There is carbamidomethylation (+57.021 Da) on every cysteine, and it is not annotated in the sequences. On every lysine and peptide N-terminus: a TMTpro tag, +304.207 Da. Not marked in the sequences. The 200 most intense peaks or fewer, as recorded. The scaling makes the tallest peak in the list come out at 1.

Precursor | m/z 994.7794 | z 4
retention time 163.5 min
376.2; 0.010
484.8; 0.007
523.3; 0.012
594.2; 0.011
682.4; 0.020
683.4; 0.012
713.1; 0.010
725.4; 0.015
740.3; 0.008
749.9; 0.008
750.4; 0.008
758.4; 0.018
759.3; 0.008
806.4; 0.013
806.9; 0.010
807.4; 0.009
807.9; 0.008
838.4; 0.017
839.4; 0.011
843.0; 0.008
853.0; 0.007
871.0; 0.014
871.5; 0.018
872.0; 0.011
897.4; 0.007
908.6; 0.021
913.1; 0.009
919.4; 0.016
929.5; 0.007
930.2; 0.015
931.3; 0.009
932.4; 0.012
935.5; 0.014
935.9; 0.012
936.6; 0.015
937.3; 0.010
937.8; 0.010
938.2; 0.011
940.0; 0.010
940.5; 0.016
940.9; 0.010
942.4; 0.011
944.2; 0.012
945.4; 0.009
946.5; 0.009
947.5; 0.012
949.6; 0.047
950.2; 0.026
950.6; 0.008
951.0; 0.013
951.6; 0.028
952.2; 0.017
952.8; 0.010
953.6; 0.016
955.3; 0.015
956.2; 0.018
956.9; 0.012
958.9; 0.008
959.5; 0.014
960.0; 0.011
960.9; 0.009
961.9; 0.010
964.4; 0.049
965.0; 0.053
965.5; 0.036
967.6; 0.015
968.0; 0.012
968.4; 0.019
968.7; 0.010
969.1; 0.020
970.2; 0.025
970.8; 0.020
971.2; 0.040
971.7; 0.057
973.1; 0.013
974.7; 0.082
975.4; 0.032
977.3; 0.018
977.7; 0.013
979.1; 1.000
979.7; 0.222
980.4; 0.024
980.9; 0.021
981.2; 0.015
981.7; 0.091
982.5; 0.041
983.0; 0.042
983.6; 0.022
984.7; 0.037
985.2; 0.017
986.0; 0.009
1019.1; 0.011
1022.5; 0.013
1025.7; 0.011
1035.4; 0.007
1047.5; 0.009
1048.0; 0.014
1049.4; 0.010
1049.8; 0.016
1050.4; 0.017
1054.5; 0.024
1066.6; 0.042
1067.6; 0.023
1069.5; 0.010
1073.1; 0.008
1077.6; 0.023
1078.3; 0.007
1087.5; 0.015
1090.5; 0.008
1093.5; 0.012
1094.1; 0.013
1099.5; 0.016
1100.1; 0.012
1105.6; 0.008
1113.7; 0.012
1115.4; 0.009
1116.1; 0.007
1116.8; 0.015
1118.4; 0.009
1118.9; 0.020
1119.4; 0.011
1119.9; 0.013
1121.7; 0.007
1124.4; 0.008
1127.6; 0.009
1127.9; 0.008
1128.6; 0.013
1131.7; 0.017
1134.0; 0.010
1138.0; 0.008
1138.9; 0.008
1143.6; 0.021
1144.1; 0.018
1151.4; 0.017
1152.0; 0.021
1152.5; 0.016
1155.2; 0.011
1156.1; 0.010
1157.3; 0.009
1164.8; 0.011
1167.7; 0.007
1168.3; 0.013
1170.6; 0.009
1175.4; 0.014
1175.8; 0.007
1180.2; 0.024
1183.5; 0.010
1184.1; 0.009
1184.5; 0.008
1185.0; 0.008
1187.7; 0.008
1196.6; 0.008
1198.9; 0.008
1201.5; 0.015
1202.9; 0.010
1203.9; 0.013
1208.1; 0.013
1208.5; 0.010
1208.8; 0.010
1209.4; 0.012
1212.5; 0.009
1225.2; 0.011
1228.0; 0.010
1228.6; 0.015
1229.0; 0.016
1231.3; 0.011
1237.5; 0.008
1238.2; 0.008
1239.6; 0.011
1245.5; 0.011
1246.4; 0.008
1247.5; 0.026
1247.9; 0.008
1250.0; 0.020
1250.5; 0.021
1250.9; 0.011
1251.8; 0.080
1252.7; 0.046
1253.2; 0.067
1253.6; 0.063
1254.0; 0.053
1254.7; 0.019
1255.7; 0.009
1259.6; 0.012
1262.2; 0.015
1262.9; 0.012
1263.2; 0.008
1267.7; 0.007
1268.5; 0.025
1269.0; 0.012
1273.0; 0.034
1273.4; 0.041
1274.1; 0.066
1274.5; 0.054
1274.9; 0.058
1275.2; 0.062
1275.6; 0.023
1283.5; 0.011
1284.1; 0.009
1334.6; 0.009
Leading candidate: AFAMIIDKLEEDISSSM(+15.99)TNSTAASRPPVTLR
Estimated probability: 0.98
Precursor mass error: -1.4 ppm | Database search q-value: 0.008 | Taxon: Homo sapiens
Peak labels: 979.7 -> y(9)-NH3, 1253.6 -> b(17)(2+), 1066.6 -> b(7), 951.6 -> b(6), 1180.2 -> b(16)(2+), 908.6 -> y(8)-NH3

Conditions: The sample under study is from Homo sapiens. The sample: strain: Ramos; material: cells; extract: streptavidin enrichment of probe-labelled proteins (protein-directed ABPP); method: TMT multiplex, MS3, Orbitrap; multiplexed conditions: DMSO or competitors FWG-1A, FWG-1B, FWG-2A, FWG-2B (50 µM, 3 h) followed by alkyne probes FWG-3A, FWG-3B, FWG-4A, FWG-4B (10 µM, 1 h); fraction: 09. For digestion, trypsin was used. These are CID spectra. Fragments were measured at unit resolution, so match them within 0.5 m/z.